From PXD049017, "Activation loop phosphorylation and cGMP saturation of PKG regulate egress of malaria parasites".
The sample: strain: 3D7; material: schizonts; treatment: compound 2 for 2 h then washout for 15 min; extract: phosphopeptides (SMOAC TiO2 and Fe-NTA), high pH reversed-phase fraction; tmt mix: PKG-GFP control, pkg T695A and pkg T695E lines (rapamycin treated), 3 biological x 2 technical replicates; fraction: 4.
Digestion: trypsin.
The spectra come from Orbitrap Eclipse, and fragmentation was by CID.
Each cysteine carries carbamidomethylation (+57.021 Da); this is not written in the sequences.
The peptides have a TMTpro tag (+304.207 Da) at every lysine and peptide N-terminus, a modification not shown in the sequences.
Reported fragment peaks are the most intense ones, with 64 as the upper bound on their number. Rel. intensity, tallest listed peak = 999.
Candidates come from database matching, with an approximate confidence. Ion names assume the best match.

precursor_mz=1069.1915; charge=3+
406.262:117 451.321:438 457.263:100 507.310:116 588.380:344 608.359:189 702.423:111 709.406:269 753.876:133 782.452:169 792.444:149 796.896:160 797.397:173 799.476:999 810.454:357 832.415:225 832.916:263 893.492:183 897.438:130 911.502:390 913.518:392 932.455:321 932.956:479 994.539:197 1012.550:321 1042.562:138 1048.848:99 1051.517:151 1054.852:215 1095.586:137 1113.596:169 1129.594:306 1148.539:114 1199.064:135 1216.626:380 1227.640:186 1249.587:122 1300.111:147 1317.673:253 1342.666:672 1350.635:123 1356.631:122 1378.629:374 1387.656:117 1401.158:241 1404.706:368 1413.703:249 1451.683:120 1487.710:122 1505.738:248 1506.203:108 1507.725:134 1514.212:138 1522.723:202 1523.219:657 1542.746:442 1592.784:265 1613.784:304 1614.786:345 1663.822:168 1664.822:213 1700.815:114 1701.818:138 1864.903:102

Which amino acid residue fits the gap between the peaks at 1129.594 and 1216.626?
Between the peaks lies a gap of 87.032, matching serine (S), for which the residue mass is 87.032.

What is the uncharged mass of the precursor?
A neutral mass of 3204.553 Da follows from (m/z − 1.00728) × 3.

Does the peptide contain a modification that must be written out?
No, nothing to report.

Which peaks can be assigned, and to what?
451.321 [y1+ +K] | 588.380 [y2+ +H] | 702.423 [y3+ +N] | 799.476 [y4+ +P] | 913.518 [y5+ +N] | 457.263 [y5++] | 1042.562 [y6+ +E] | 1129.594 [y7+ +S] | 1216.626 [y8+ +S] | 1317.673 [y9+ +T] | 1404.706 [y10+ +S] | 1592.784 [y12+ +ST] | 796.896 [y12++] | 1663.822 [y13+ +A] | 832.415 [y13++] | 932.455 [y15++ +AE] | 406.262 [b1+ +T] | 507.310 [b2+ +T] | 608.359 [b3+ +T] | 709.406 [b4+ +T] | 810.454 [b5+ +T] | 911.502 [b6+ +T] | 1012.550 [b7+ +T] | 1113.596 [b8+ +T] | 1227.640 [b9+ +N] | 1342.666 [b10+ +D] | 1413.703 [b11+ +A] | 1542.746 [b12+ +E] | 1613.784 [b13+ +A] | 1700.815 [b14+ +S] | 782.452 [y4-NH3+] | 792.444 [b5-H2O+] | 893.492 [b6-H2O+] | 994.539 [b7-H2O+] | 1095.586 [b8-H2O+] | 797.397 [y12++ isotope] | 832.916 [y13++ isotope] | 932.956 [y15++ isotope] | 1614.786 [b13+ isotope] | 1664.822 [y13+ isotope] | 1701.818 [b14+ isotope]

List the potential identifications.
TTTTTTTTNDAEASTSTSSENPNHK, near certain

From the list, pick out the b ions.
b1, b2, b3, b4, b5, b6, b7, b8, b9, b10, b11, b12, b13 and b14.

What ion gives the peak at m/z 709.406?
You are looking at b4+ at m/z 709.406, which corresponds to the first 4 residues (TTTT), charge 1+.

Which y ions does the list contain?
y1, y2, y3, y4, y5, y6, y7, y8, y9, y10, y12, y13 and y15.

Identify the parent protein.
Merozoite surface protein 2 (MSP2, P50498), residues 101 to 125; the same sequence is also encoded elsewhere (other genes: 1).